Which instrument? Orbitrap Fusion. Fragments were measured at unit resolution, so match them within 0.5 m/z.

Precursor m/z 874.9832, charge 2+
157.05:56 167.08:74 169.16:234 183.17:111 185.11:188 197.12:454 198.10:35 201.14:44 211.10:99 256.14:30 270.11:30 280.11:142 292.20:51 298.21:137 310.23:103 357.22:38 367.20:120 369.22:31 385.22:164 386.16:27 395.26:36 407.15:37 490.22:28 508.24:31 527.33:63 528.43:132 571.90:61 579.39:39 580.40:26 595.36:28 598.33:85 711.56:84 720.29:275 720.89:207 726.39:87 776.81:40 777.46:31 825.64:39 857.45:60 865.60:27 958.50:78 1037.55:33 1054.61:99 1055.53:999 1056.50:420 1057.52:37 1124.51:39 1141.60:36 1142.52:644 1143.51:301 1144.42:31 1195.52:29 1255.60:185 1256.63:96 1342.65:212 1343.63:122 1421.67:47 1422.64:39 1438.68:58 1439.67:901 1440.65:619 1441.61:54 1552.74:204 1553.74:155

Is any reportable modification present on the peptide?
Reportable modification: yes; a heavy SILAC label on R17.

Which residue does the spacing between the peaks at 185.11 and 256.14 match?
Gap: 71.03 | Match: alanine (A) | Residue mass: 71.04

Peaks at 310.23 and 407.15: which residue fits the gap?
The spacing of 96.92 matches proline (P), whose residue mass is 97.05.

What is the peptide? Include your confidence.
VPLPSLSPTMQAGTIAR[Label:13C(6)15N(4)] [99%]

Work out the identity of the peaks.
  167.08 y1-H2O
  169.16 a2
  185.11 y1
  197.12 b2
  256.14 y2
  292.20 b3-H2O
  310.23 b3
  369.22 y3
  407.15 b4
  527.33 y5
  528.43 y10++
  571.90 y11++
  579.39 a6
  598.33 y6
  711.56 y14-H2O++
  720.29 y14++
  726.39 y7
  776.81 y15++
  825.64 y16++
  857.45 y8
  958.50 y9
  1037.55 y10-H2O
  1055.53 y10
  1056.50 y10 13C
  1124.51 y11-H2O
  1142.52 y11
  1143.51 y11 13C
  1255.60 y12
  1256.63 y12 13C
  1342.65 y13
  1343.63 y13 13C
  1421.67 y14-H2O
  1439.67 y14
  1440.65 y14 13C
  1552.74 y15
  1553.74 y15 13C